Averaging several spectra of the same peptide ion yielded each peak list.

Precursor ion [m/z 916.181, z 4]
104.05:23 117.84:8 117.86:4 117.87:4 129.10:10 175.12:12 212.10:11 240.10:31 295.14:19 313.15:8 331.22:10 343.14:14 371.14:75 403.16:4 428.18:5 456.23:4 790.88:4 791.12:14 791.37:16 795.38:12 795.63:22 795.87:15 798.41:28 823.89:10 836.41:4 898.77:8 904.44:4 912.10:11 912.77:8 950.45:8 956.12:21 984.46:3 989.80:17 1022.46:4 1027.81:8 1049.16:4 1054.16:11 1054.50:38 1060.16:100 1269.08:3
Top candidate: Q(pyro)QMLPNTN(deam)GGMLNSNRNPDSSLNQQHMLPERR, about even; else Q(pyro)QMLPNTNGGMLNSNRN(deam)PDSSLNQQHMLPERR, less likely; else Q(pyro)QMLPNTNGGMLNSN(deam)RNPDSSLNQQHMLPERR, less likely; else Q(pyro)QMLPN(deam)TNGGMLNSNRNPDSSLNQQHMLPERR, less likely
These differ only in where the modification sits.
Marked peaks, taking the likeliest candidate:
* 175.12 = y1 +R
* 331.22 = y2 +R
* 798.41 = y13²⁺
* 898.77 = y23³⁺
* 956.12 = y25³⁺ +N(deam)G
* 989.80 = y26³⁺ +T
* 1027.81 = y27³⁺ +N
* 1060.16 = y28³⁺ +P
* 240.10 = b2 +Q(pyro)Q
* 371.14 = b3 +M
* 212.10 = a2
* 343.14 = a3
* 295.14 = internal PNT-H2O
* 313.15 = internal PNT
* 428.18 = internal PNTN(deam)
* 456.23 = internal MLPN
* 104.05 = M immonium

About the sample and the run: The sample material stems from Escherichia coli. The spectra were recorded with HCD fragmentation.